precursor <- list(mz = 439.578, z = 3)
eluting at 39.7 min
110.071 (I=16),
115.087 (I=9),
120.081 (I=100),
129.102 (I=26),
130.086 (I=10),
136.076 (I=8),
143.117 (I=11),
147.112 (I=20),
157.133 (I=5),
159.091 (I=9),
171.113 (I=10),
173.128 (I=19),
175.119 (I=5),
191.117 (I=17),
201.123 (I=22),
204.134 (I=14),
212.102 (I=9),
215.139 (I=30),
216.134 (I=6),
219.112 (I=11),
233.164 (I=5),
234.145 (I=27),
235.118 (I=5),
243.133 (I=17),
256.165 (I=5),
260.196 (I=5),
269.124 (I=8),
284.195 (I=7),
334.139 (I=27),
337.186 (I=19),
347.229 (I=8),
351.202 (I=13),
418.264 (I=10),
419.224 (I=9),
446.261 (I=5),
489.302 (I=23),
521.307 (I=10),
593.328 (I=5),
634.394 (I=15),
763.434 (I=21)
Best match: FADIPNGLAAISK, probability 0.50; alternatively FADIPNGLAALSK, probability 0.50
Mass alone cannot separate the I and L versions.
What each peak is, taking the likeliest candidate: Imm-F 120.081, y1-H2O 129.102, y1-NH3 130.086, GL-CO internal 143.117, y1 147.112, GL internal 171.113, a2 191.117, y4-NH3(2+) 201.123, PN internal 212.102, y2-H2O 216.134, b2 219.112, y2 234.145, LAA internal 256.165, PNG internal 269.124, b3 334.139, y3 347.229, y4 418.264, y5 489.302

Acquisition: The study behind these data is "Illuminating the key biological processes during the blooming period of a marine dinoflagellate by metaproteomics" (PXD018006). Origin (species): Prorocentrum donghaiense. Metaproteomic comparison of field-collected cells of the bloom-forming marine dinoflagellate Prorocentrum donghaiense at non-bloom, mid-bloom and late-bloom stages, asking how high biomass growth is sustained under low CO2 and inorganic nutrients. The deposited runs appear to be high-pH fractions of peptide samples. The sample: material: cells (field phytoplankton); setting: coastal sea, dinoflagellate bloom area; extract: tryptic peptides, high-pH reversed-phase fraction. Digestion protease: trypsin. Tandem mass spectra were obtained on Q Exactive HF by means of HCD fragmentation.